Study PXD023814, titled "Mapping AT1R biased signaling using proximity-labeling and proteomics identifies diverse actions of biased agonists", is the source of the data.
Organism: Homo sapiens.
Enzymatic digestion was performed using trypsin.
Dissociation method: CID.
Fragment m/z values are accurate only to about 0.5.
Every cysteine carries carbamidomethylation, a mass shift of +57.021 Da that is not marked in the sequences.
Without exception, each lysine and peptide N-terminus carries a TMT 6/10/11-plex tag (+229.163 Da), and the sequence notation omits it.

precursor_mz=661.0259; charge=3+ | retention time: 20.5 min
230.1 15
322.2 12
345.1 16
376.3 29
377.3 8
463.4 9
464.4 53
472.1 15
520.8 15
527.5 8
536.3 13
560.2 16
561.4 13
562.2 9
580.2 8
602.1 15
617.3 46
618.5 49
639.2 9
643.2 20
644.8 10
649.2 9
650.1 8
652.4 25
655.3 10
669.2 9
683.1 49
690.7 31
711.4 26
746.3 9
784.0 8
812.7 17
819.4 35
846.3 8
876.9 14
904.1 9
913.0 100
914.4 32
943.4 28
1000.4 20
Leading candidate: unknown